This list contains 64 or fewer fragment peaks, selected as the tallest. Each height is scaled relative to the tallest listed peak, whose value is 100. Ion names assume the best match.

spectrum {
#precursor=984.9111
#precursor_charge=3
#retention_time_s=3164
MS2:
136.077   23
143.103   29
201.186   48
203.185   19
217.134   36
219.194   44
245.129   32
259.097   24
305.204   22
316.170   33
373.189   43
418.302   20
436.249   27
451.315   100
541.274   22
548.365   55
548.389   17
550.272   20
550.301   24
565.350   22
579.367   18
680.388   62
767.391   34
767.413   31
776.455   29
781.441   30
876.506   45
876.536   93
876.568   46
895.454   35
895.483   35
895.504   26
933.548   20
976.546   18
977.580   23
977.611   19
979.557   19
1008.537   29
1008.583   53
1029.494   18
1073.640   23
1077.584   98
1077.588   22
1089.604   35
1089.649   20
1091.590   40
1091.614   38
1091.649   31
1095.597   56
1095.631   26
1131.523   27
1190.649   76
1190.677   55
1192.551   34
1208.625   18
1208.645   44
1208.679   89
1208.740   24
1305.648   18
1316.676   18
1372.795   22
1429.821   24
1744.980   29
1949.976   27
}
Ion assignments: y1 +K[iTRAQ8plex] 451.315 | y2 +Q 579.367 | y5 +PSL 876.536 | y6 +T 977.580 | y7 +N 1091.649 | y10 +PAL 1372.795 | y11 +G 1429.821 | y14 +PFA 1744.980 | b3 +[iTRAQ8plex]-FLD 680.388 | b4 +T 781.441 | b5 +N 895.483 | b6 +I 1008.583 | b7 +S 1095.597 | b8 +I 1208.679 | y7-H2O 1073.640 | b7-H2O 1077.588 | b8-H2O 1190.677 | int PFAGPA 541.274
Best candidate: [iTRAQ8plex]-FLDTNISIPFAGPALNTPSLQK[iTRAQ8plex]
P(correct): 0.99
Calculated monoisotopic mass: 2951.6582 Da
Precursor error: +18.0 ppm
Share of listed intensity explained: 35%
Observed mass: 2951.711 Da
Residues the ladder does not order: F1-D3, P9-A11, P13-L15, P18-L20

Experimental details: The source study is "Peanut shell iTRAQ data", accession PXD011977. This sample is of Arachis hypogaea origin. Sample conditions: run type: fraction series; material: shell; extract: high-pH reversed-phase peptide fraction; itraq channels: mixed treatment conditions. The digestion used trypsin. MS used: TripleTOF 5600.